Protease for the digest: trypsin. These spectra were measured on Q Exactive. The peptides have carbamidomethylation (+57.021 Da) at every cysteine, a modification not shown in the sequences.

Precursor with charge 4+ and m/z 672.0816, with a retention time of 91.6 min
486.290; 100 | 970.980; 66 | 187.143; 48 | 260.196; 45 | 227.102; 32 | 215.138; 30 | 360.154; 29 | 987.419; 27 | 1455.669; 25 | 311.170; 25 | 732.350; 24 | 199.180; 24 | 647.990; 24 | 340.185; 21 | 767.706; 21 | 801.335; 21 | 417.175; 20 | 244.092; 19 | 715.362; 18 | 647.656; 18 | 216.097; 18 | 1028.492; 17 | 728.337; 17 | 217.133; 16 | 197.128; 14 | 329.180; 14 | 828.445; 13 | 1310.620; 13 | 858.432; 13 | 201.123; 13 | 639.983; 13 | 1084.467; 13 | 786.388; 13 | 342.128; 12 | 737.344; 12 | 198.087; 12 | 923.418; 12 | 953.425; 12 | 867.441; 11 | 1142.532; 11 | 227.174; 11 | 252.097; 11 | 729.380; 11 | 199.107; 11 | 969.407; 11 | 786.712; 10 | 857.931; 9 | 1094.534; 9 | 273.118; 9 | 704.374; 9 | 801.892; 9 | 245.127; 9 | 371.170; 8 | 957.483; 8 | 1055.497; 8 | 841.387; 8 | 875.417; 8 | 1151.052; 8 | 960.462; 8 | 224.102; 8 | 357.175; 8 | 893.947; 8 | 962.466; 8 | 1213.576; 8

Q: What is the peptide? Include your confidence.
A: ITNGPFDPELYKSEHEVQDPELK
ID confidence: 0.98
Alternative assignments: none in contention

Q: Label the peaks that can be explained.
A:
486.290	y4
970.980	y16++
187.143	a2
260.196	y2
227.102	int. PE
215.138	b2
360.154	int. PFD
311.170	b3-H2O
647.990	y16+++ isotope
340.185	int. PEL
417.175	int. GPFD
244.092	int. QD
647.656	y16+++
216.097	int. TN
1028.492	y17++
217.133	int. PF-CO
197.128	b2-H2O
329.180	b3
828.445	y7
1310.620	y11
858.432	y14++ isotope
786.388	y20+++
342.128	int. DPE
198.087	int. TN-H2O
953.425	b9-H2O
729.380	y6
199.107	int. PE-CO
857.931	y14++
1094.534	y9
273.118	int. TNG
245.127	int. PF
957.483	y8
357.175	int. EVQ
962.466	y16-NH3++

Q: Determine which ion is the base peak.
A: Peak m/z 486.290 -> y4: the last 4 residues (PELK), charge 1+.

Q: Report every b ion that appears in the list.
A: b2 and b3.

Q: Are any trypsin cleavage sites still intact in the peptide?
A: Uncut after K12; total 1.